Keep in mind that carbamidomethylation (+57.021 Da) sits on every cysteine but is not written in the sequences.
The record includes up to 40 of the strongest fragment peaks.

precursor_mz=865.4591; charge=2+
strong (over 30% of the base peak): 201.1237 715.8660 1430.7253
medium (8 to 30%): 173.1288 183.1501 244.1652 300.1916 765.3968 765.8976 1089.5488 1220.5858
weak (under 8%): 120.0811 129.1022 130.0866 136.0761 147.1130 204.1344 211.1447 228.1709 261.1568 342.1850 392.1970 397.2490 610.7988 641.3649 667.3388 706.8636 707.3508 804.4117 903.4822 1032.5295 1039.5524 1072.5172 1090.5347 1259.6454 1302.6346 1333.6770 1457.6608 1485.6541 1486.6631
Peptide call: SLVPLMGEVRQQMGGK
How sure: 0.99
Formula: C73H128N22O22S2 | Calculated mass: 1728.9015 Da | Intensity explained: 87% | Bond coverage: 12 of 15 | Neutral mass: 1728.904 Da | Order taken from the database: S1-L2, R10-Q12
Peak annotations: 129.10 y1-H2O, 130.09 y1-NH3, 147.11 y1, 173.13 a2, 183.15 internal-PL-CO, 201.12 b2, 204.13 y2, 211.14 internal-PL, 261.16 y3, 300.19 b3, 342.19 internal-PLM, 392.20 y4, 397.25 b4, 610.80 y11 2+, 641.36 b6, 667.34 y12 2+, 706.86 y13-H2O 2+, 707.35 y13-NH3 2+, 715.87 y13 2+, 765.40 y14 2+, 765.90 y14 2+ M+1, 804.41 y7, 903.48 y8, 1032.53 y9, 1072.52 y10-NH3, 1089.55 y10, 1220.59 y11, 1333.68 y12, 1430.73 y13

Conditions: Biological source: Homo sapiens. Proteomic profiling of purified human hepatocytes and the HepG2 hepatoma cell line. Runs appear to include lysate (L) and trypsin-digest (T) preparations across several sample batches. Sample conditions: method: Q Exactive, LC-MS/MS. Digestion protease: trypsin. The peptide ions were fragmented by HCD.